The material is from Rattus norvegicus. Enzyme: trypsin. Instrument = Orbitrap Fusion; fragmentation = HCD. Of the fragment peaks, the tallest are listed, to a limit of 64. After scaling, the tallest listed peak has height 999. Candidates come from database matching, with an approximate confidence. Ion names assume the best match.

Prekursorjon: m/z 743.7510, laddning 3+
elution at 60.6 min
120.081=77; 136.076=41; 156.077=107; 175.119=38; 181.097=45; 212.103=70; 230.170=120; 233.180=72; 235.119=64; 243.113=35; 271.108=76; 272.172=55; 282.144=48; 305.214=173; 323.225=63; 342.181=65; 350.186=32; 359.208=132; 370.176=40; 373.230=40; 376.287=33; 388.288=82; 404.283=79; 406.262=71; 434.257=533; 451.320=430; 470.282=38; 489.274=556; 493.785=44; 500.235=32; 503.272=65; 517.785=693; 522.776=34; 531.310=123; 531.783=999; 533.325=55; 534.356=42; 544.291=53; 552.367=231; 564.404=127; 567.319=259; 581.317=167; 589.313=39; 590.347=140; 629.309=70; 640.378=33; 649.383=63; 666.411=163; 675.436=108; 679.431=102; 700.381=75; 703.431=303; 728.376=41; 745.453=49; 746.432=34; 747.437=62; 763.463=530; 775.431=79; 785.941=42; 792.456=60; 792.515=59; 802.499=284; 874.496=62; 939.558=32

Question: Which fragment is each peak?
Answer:
| m/z | ion |
|---|---|
| 434.26 | b1 |
| 763.46 | y4 |
| 451.32 | y1 |
| 552.37 | y2 |
| 305.21 | intact tag |
| 666.41 | y3 |
| 531.31 | b2 |
| 775.43 | b4 |
| 120.08 | immonium F |
| 406.26 | a1 |
| 342.18 | int. PPF |
| 649.38 | y3-NH3 |
| 747.44 | a4 |
| 874.50 | y5-NH3 |
| 745.45 | y4-H2O |
| 534.36 | y2-H2O |
| 373.23 | y4-H2O++ |
| 746.43 | y4-NH3 |

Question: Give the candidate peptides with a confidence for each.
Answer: (+304.21)-EPPFM(+15.99)FGVLQPNTK(+304.21) 90%
Looks chimeric with: (+304.21)-VEGIVHPTTAEIDLK(+304.21) (3+, m/z 744.10): b2 533.33, y2 564.40, b3 590.35, y3 679.43, b4 703.43, y4 792.52, b5 802.50, b6 939.56